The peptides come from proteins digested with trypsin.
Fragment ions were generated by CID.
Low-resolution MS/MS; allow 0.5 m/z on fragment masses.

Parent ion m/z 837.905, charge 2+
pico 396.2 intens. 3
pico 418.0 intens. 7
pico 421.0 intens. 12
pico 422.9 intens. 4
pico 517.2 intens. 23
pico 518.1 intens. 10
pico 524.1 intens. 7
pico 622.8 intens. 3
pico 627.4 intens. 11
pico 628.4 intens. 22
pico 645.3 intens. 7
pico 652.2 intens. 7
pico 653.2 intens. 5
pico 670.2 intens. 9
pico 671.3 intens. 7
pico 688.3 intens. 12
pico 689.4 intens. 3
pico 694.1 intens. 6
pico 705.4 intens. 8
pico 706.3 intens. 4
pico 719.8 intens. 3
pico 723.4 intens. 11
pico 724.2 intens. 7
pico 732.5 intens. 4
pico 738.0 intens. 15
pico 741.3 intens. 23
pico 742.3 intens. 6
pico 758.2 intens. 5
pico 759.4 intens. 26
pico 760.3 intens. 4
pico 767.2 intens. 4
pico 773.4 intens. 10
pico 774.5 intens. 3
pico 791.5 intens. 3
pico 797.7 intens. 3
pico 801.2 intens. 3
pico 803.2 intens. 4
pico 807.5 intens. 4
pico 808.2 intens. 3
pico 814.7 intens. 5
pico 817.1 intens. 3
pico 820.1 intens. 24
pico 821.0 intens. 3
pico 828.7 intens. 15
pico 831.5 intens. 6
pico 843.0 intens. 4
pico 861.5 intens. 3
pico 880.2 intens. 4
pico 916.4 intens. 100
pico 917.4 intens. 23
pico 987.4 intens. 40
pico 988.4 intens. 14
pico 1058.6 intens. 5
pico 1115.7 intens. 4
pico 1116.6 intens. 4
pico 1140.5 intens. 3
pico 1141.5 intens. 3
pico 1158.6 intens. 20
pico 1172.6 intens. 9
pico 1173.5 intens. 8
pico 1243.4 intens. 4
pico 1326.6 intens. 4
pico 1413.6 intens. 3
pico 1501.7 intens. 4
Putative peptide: SISSGAGGAAPSSQPASSR 0.99
Modifications: none
Formula: C66H111N23O28
Calculated mass: 1673.7969 Da
Cleavages seen: 10 of 18
Precursor neutral mass: 1673.795 Da
Peak assignments: 517.2 (y5), 518.1 (y5 M+1), 628.4 (y6-NH3), 645.3 (y6), 670.2 (b9-H2O), 688.3 (b9), 689.4 (b9 M+1), 732.5 (y7), 738.0 (y17^2+), 741.3 (b10-H2O), 742.3 (b10-H2O M+1), 759.4 (b10), 760.3 (b10 M+1), 828.7 (prec-H2O^2+), 916.4 (y9), 917.4 (y9 M+1), 987.4 (y10), 988.4 (y10 M+1), 1058.6 (y11), 1140.5 (b14-H2O), 1158.6 (b14), 1172.6 (y13), 1173.5 (y13 M+1), 1326.6 (b16), 1413.6 (b17)